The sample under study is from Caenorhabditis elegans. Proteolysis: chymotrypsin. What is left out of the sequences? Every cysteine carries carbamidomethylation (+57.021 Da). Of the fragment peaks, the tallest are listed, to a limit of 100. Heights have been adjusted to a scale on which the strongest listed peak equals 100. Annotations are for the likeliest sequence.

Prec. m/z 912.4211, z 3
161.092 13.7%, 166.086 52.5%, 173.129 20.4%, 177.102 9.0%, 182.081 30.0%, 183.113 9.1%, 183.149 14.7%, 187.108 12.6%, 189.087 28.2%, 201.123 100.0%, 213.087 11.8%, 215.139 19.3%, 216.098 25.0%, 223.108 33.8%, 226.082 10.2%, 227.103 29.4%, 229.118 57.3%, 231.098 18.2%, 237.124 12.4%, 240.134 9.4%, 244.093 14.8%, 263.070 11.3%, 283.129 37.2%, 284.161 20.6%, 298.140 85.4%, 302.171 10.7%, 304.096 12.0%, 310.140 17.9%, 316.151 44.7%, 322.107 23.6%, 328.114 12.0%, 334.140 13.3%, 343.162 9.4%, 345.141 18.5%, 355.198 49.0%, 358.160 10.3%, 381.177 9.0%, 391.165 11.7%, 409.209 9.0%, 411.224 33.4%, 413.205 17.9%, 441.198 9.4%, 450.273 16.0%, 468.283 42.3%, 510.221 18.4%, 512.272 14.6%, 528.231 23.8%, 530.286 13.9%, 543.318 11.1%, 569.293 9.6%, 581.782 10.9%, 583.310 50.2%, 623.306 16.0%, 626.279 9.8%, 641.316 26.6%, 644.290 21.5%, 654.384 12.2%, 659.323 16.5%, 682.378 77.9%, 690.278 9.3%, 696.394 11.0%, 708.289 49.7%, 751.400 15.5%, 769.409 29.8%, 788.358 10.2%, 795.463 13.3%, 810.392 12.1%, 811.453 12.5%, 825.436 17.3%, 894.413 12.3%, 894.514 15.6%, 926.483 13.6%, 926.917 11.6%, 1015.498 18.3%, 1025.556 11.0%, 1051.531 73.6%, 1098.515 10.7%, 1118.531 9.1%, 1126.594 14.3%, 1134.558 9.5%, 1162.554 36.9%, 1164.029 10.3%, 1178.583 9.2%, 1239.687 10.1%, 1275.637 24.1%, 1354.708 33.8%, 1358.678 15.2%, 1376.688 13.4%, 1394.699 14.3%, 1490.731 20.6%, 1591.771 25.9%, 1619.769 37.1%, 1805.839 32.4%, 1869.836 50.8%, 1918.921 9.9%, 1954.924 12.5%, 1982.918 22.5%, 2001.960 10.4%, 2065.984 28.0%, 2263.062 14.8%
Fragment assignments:
166.086 → y1
223.108 → y2
310.140 → y3
409.209 → y4
391.165 → b3
708.289 → b6
1869.836 → b16
1982.918 → b17
1164.029 → b20++
644.290 → b6-CH4SO
690.278 → b6-H2O
1805.839 → b16-CH4SO
1918.921 → b17-CH4SO
2263.062 → b20-CH4SO
1954.924 → a17
Proposed sequence: KM(+15.99)DSTEPPFSEARFTEITNEVSGF (confidence 90%)
Elemental formula: C119H179N29O43S
Monoisotopic mass: 2734.2432 Da
Mass error: -0.6 ppm
Backbone bonds with an ion: 8 of 23
Protein match: Elongation factor 1-alpha (eef-1A.1, P53013)
Organism: Caenorhabditis elegans
Specificity: one end was not made by the enzyme